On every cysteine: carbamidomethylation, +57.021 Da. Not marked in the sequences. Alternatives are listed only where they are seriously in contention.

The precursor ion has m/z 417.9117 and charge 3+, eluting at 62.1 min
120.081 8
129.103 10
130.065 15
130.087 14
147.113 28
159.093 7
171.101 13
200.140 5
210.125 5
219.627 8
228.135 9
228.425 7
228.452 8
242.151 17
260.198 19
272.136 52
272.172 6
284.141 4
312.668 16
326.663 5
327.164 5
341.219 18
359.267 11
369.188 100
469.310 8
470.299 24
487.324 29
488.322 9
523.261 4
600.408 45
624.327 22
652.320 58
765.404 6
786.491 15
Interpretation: RDPPWIQVLK - 99%
Chemical formula: C59H94N16O14; Mass error: -0.2 ppm; Intensity explained: 82%; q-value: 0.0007
Peak assignments: 129.103 is y1-H2O, 130.087 is y1-NH3, 147.113 is y1, 159.093 is immonium W, 200.140 is internal QV-CO, 228.135 is internal QV, 242.151 is internal IQ, 260.198 is y2, 272.136 is b2, 284.141 is internal PW, 326.663 is b5^2, 341.219 is internal IQV, 359.267 is y3, 369.188 is b3, 470.299 is y4-NH3, 487.324 is y4, 600.408 is y5, 624.327 is a5, 652.320 is b5, 765.404 is b6, 786.491 is y6

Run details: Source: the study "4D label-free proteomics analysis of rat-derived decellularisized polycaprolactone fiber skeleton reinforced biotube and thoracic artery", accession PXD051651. Organism of origin: Rattus norvegicus. Sample conditions: material: decellularized polycaprolactone fiber reinforced biotube. The digestion used trypsin. Data were collected with HCD fragmentation on Orbitrap Fusion.